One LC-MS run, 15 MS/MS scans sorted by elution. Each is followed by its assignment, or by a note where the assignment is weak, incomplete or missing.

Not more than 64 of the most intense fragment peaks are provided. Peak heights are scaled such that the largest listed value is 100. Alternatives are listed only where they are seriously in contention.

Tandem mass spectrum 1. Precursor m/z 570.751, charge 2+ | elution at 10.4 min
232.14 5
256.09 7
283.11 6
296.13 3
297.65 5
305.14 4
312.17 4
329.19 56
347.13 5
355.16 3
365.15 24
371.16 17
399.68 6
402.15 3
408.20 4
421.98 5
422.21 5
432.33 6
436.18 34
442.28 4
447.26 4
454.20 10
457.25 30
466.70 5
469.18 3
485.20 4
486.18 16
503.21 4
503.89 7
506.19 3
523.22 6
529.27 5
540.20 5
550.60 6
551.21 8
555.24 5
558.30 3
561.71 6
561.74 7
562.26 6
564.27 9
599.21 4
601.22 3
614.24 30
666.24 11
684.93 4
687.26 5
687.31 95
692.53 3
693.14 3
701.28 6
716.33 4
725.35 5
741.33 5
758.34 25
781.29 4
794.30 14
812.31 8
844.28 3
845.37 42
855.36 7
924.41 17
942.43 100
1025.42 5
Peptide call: (-17.03)-QSPSADDQPGR
Confidence: 0.99
Theoretical neutral mass: 1139.4843 Da | Matched intensity: 74% | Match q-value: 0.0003
Peak assignments:
y2 +GR 232.14
y3 +P 329.19
y4 +Q 457.25
y6 +DD 687.31
y7 +A 758.34
y8 +S 845.37
y9 +P 942.43
b3 +(-17.03)-QSP 296.13
b5 +SA 454.20
b8 +DDQ 812.31
y3-NH3 312.17
y7-NH3 741.33
y7-NH3++ 371.16
y9-H2O 924.41
b4-H2O 365.15
b5-H2O 436.18
b6-H2O 551.21
b7-H2O 666.24
b8-H2O 794.30
precursor-H2O++ 561.74
internal PSADD 486.18
internal PSADDQ 614.24

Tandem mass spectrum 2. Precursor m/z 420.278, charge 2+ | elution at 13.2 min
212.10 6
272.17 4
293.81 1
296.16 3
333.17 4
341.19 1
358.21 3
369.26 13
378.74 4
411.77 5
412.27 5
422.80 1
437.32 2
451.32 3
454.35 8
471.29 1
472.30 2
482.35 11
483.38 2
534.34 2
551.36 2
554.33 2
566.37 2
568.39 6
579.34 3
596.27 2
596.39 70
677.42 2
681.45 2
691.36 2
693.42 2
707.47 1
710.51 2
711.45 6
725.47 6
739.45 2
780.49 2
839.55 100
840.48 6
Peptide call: no confident match

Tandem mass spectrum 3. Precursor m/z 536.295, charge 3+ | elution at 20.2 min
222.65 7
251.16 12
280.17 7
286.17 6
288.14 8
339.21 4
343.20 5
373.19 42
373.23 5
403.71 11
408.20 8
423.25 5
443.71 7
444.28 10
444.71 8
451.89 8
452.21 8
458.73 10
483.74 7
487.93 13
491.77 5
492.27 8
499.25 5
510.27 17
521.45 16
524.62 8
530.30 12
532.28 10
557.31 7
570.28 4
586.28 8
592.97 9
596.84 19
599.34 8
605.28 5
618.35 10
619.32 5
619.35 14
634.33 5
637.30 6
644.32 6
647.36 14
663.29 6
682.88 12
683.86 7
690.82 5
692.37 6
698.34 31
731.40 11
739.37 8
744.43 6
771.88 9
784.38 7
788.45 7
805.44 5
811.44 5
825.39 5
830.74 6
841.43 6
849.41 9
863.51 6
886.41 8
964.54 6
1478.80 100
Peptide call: GAGGATPLHTALEAGKR
Confidence: 0.90
Theoretical neutral mass: 1605.8587 Da | Matched intensity: 25% | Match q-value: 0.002
Peak assignments:
y7 744.43
y9++ +HT 491.77
y11++ +PL 596.84
y12++ +T 647.36
y13++ +A 682.88
y15 +GG 1478.80
b11-H2O++ 458.73

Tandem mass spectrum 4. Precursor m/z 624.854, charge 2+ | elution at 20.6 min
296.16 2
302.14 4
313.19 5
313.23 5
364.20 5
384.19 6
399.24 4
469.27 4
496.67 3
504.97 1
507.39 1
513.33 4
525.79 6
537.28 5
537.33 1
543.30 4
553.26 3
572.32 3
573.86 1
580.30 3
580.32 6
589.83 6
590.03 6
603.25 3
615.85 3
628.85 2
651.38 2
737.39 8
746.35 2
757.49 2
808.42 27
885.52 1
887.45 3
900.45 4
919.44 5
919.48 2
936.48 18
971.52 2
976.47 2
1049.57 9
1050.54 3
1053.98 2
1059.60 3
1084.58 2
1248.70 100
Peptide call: AKIQALSTASMK
Confidence: 0.90
Theoretical neutral mass: 1247.6908 Da | Matched intensity: 67% | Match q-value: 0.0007
Peak assignments:
y5 537.28
y7 +LS 737.39
y8 +A 808.42
y9 +Q 936.48
y10 +I 1049.57
b3 +AKI 313.23
y9-NH3 919.44
y11-H2O++ 580.32
b11-H2O 1084.58
b11-NH3++ 543.30
precursor-H2O++ 615.85
precursor 1248.70
internal IQA 313.19

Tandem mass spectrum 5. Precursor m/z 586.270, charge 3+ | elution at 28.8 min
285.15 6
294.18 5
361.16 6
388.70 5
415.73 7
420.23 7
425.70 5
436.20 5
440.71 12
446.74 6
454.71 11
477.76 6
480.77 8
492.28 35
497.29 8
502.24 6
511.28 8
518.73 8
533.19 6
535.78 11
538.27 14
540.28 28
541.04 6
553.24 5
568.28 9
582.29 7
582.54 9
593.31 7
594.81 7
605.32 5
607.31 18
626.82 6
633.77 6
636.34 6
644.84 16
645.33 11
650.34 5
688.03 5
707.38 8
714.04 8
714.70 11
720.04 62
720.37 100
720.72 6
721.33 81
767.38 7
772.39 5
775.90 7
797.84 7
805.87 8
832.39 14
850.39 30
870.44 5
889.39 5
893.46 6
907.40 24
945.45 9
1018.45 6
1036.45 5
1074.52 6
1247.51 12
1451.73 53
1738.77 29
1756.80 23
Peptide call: QRYASDWENDPTFK
Confidence: 0.90
Theoretical neutral mass: 1755.7853 Da | Matched intensity: 34% | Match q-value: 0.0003
Peak assignments:
y2 +FK 294.18
y4 +PT 492.28
y5 +D 607.31
y7 +EN 850.39
y7++ 425.70
b6 721.33
b6++ 361.16
b7 +W 907.40
b8 +E 1036.45
b8++ 518.73
y7-H2O 832.39
y13-H2O++ 805.87
b4-NH3 502.24
b7-H2O 889.39
b8-H2O 1018.45
b10-H2O 1247.51
a3 420.23
precursor 1756.80

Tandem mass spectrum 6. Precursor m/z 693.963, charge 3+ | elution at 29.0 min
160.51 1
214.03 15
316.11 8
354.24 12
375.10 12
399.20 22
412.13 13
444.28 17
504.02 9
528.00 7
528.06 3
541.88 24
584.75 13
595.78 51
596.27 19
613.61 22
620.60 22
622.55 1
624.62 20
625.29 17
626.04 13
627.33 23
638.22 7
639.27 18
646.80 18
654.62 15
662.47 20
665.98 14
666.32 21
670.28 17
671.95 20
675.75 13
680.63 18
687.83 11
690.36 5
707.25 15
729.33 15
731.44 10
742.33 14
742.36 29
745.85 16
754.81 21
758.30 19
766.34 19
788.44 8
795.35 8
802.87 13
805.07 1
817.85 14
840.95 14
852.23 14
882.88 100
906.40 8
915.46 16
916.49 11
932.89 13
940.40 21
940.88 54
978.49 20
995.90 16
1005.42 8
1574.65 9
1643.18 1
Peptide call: AEDC(+57.02)DDAIREYDDLSHR
Confidence: 0.99
Theoretical neutral mass: 2078.8600 Da | Matched intensity: 30% | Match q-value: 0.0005
Peak assignments:
y3 +SHR 399.20
y5 +DL 627.33
y6 +D 742.36
y9++ +REY 595.78
y11++ +AI 687.83
y13++ +DD 802.87
y14++ +C(+57.02) 882.88
y15++ +D 940.40
y16+++ +E 670.28
b3 +AED 316.11
y16-H2O++ 995.90

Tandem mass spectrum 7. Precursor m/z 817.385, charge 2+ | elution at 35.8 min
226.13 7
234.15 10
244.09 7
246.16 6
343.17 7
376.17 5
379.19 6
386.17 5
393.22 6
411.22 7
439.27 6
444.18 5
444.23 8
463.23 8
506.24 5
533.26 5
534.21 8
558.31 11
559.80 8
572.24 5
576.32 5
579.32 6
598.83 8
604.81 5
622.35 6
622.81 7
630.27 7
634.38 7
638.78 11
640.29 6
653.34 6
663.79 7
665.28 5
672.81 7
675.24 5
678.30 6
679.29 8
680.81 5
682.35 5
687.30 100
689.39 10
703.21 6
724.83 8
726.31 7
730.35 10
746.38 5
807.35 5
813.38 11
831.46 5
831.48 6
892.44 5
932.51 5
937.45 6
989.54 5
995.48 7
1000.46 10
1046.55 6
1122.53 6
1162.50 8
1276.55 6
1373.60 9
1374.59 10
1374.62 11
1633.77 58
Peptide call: FIPNYDAMDEYKK
Confidence: 0.90
Theoretical neutral mass: 1632.7494 Da | Matched intensity: 30% | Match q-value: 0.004
Peak assignments:
y5 682.35
y6 +M 813.38
y9 +YDA 1162.50
y10 +N 1276.55
y10++ 638.78
y11 +P 1373.60
y11++ 687.30
y10-NH3++ 630.27
y11-H2O++ 678.30
y11 M+1 1374.59

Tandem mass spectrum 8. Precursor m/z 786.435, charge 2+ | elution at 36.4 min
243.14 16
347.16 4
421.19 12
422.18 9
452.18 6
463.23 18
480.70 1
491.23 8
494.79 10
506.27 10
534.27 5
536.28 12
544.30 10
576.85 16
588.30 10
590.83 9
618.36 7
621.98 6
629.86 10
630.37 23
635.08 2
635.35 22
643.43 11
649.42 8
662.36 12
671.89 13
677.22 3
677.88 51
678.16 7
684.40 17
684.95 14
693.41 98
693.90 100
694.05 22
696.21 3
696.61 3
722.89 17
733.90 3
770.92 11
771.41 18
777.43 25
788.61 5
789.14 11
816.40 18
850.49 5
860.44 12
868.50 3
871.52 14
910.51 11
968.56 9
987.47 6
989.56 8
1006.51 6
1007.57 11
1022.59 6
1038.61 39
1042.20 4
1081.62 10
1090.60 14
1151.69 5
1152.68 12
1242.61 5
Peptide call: no confident match

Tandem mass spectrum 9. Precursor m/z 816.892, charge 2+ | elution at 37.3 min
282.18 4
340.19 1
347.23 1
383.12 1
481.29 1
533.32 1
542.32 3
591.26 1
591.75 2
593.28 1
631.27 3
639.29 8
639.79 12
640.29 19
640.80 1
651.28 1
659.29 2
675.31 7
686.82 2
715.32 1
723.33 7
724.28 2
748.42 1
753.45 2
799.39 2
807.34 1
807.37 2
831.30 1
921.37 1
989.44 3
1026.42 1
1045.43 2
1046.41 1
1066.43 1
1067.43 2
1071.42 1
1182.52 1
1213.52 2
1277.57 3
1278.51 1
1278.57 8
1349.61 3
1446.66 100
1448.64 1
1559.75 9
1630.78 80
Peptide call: unidentified

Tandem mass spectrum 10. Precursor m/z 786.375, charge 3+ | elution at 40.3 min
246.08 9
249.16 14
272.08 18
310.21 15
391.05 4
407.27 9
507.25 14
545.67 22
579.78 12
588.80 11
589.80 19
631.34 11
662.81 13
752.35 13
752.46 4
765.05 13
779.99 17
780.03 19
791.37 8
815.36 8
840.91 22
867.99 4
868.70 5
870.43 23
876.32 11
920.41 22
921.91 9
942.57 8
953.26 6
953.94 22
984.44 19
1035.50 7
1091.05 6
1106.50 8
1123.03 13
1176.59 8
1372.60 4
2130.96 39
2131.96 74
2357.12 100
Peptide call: IIYQC(+57.02)LNEM(+15.99)PDGLYKSPDGK
Confidence: 0.90
Theoretical neutral mass: 2356.1079 Da | Matched intensity: 41% | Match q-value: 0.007
Peak assignments:
y6 631.34
y11 1176.59
y11++ 588.80
y17++ 984.44
y18 +Y 2130.96
precursor-CH4SO+++ 765.05
precursor 2357.12
y18 M+1 2131.96

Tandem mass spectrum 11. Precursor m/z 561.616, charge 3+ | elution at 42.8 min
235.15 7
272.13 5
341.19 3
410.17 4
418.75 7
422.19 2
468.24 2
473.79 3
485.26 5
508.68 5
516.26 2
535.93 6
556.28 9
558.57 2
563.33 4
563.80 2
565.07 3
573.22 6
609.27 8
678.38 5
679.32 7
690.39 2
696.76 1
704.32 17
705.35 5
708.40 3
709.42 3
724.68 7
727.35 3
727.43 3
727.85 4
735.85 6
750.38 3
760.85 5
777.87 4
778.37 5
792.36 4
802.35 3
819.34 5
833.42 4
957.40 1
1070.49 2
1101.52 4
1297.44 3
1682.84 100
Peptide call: KTGVDLLHDPWC(+57.02)NK
Confidence: 0.85
Theoretical neutral mass: 1681.8246 Da | Matched intensity: 15% | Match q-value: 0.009
Peak assignments:
y5 704.32
y6 +D 819.34
y12++ 727.35
y13++ +T 777.87
b7 727.43
b7-H2O 709.42
y12++ M+1 727.85
y13++ M+1 778.37

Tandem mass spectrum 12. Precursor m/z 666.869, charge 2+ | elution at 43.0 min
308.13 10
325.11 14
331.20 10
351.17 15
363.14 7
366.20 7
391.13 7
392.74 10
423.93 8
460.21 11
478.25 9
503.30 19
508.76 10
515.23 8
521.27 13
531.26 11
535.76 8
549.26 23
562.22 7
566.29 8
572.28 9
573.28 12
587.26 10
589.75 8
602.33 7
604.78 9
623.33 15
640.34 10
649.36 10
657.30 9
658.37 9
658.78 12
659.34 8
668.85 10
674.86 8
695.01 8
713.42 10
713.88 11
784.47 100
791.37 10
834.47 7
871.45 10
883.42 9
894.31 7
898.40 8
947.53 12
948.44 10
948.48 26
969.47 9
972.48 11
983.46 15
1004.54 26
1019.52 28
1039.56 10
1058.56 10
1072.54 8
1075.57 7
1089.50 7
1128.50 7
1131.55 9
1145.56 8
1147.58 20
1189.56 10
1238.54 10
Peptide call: GIASGYPLAGVATR
Confidence: 0.85
Theoretical neutral mass: 1331.7197 Da | Matched intensity: 29% | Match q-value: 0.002
Peak assignments:
y5 503.30
y8 +PLA 784.47
y8++ 392.74
y9 +Y 947.53
y10 +G 1004.54
b6 549.26
b6-H2O 531.26
b12-H2O 1039.56
a6 521.27

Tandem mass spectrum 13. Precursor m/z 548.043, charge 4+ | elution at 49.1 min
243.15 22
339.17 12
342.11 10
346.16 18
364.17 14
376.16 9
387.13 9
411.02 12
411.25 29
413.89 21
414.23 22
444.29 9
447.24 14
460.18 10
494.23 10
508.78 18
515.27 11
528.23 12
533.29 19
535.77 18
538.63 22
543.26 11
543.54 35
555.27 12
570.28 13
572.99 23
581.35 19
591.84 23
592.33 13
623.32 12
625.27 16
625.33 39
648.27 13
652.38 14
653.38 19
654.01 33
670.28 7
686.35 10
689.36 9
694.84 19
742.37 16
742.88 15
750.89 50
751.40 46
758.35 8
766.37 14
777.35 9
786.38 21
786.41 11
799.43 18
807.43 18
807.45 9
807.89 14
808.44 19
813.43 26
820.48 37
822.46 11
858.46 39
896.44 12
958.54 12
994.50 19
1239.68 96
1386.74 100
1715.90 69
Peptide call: VNNFTLNFGPQHPAAHGVLR
Confidence: 0.90
Theoretical neutral mass: 2188.1290 Da | Matched intensity: 37% | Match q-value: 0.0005
Peak assignments:
y4 444.29
y5 +H 581.35
y6 +A 652.38
y8 +PA 820.48
y12 1239.68
y12+++ 413.89
y13 +F 1386.74
y14++ +N 750.89
y15++ +L 807.43
y15+++ 538.63
b6 689.36
y14-NH3++ 742.37
b7-NH3 786.38
precursor-H2O++++ 543.54
internal NNF 376.16
y12+++ M+1 414.23

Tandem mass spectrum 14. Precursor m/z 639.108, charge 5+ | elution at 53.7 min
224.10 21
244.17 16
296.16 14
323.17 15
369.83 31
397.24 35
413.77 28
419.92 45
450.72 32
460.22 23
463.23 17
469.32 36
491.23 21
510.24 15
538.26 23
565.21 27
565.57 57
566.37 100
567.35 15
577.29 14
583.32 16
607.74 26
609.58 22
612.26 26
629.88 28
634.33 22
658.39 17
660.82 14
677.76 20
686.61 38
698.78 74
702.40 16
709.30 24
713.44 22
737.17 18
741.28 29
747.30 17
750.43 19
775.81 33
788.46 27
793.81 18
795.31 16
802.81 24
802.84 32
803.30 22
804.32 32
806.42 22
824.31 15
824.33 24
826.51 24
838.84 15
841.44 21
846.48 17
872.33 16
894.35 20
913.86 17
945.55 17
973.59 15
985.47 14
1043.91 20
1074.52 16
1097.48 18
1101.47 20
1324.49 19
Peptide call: no confident match

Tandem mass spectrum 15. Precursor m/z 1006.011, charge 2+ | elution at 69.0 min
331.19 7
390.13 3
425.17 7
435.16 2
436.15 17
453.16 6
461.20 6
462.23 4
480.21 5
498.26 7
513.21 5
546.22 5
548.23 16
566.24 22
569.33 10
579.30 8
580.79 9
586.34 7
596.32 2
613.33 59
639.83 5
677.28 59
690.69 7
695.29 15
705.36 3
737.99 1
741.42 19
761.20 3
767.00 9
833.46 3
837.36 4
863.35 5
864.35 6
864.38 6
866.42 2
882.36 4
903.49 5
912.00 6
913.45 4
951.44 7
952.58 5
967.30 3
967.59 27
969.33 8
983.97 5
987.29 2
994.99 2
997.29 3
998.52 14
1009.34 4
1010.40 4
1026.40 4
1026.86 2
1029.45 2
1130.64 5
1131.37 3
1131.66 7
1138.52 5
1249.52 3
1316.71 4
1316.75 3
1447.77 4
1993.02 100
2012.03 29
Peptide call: not identified

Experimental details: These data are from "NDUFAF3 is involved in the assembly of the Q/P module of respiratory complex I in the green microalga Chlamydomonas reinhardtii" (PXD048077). In terms of species, the sample is from Chlamydomonas reinhardtii. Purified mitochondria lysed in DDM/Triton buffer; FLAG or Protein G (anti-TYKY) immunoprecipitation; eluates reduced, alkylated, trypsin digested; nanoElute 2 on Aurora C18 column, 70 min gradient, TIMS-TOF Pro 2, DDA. Recorded for this sample: material: purified mitochondria; extract: immunoprecipitation eluate. The proteins underwent trypsin digestion. Instrument = Q Exactive.